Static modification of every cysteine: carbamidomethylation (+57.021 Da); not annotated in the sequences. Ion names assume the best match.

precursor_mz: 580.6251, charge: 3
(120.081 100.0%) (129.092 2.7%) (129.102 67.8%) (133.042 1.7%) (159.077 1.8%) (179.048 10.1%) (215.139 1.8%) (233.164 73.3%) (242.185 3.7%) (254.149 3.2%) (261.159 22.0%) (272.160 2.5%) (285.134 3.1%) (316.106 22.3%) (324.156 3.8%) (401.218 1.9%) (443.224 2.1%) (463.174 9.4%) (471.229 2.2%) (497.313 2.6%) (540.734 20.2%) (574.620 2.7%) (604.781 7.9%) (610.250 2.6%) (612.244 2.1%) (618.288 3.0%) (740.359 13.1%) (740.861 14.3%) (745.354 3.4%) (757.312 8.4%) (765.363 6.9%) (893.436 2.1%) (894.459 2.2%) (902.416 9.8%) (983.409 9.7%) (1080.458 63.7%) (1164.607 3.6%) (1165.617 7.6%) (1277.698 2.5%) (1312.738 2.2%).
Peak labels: 179.048 [y1 +C]; 316.106 [y2 +H]; 463.174 [y3 +F]; 610.250 [y4 +F]; 757.312 [y5 +F]; 983.409 [y7 +PE]; 1080.458 [y8 +P]; 540.734 [y8²⁺]; 604.781 [y9²⁺ +K]; 740.359 [y12²⁺ +TGI]; 261.159 [b2 +FL]; 1277.698 [b11]; 401.218 [b4-H2O]; 233.164 [a2]; 574.620 [prec-H2O³⁺]; 159.077 [int. TG]; 215.139 [int. LT]; 242.185 [int. IK]; 254.149 [int. LTG-H2O]; 272.160 [int. LTG]; 285.134 [int. FH]; 324.156 [int. PPE]; 618.288 [int. PPEFF]; 765.363 [int. PPEFFF]; 120.081 [Imm-F]; 133.042 [Imm-C(cam)]; 740.861 [y12²⁺+i]
Peptide candidates: {"FLTGIKPPEFFFHC": 0.99}
Mods: only the fixed ones; Molecular formula: C86H118N18O19S; Calculated monoisotopic mass: 1738.8541 Da; Error: -0.4 ppm; Share of listed intensity explained: 79%; Protein match: DNA-directed RNA polymerase I subunit RPA1 (POLR1A, O95602); Organism: Homo sapiens; Residues whose order the peaks leave open: F1-L2, T3-I5, P8-E9

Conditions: The sample was prepared from Homo sapiens. Recorded for this sample: strain: K562; treatment: none (nuclear proteome); extract: nuclear extract, FASP digest; method: label-free, SAX fractionation; fraction: SAX pH 5. Precursor fragmentation: HCD.